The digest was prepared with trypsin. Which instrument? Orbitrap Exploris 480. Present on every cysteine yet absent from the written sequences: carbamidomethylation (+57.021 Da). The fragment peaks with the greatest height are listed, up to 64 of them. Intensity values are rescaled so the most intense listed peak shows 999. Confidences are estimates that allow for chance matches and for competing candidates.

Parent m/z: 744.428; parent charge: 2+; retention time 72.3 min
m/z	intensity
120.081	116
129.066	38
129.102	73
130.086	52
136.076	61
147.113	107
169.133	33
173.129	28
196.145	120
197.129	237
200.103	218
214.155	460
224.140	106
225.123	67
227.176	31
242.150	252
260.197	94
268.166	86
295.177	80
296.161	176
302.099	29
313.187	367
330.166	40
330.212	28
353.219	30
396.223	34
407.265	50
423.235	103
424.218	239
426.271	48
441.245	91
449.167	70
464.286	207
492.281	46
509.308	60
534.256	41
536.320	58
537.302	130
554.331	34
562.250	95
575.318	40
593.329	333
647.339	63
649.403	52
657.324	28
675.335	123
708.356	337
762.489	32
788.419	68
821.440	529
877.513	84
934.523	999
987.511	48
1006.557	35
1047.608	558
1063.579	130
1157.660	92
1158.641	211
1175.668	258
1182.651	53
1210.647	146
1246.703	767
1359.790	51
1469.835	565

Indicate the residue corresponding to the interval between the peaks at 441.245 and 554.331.
The peaks are 113.086 apart, matching leucine or isoleucine (L/I) with residue mass 113.084.

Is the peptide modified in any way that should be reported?
No modification to report.

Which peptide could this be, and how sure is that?
#1 QLAQILLDEGFIK | 99%

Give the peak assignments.
147.113 = y1; 260.197 = y2; 407.265 = y3; 464.286 = y4; 593.329 = y5; 708.356 = y6; 821.440 = y7; 934.523 = y8; 1047.608 = y9; 1175.668 = y10; 1246.703 = y11; 1359.790 = y12; 242.150 = b2; 313.187 = b3; 441.245 = b4; 554.331 = b5; 129.102 = y1-H2O; 130.086 = y1-NH3; 575.318 = y5-H2O; 1157.660 = y10-H2O; 1158.641 = y10-NH3; 224.140 = b2-H2O; 225.123 = b2-NH3; 295.177 = b3-H2O; 296.161 = b3-NH3; 423.235 = b4-H2O; 424.218 = b4-NH3; 536.320 = b5-H2O; 537.302 = b5-NH3; 649.403 = b6-H2O; 762.489 = b7-H2O; 877.513 = b8-H2O; 1006.557 = b9-H2O; 1063.579 = b10-H2O; 1210.647 = b11-H2O; 214.155 = a2; 200.103 = internal-AQ; 227.176 = internal-IL; 302.099 = internal-DEG; 426.271 = internal-LAQI; 449.167 = internal-DEGF; 120.081 = imm(F)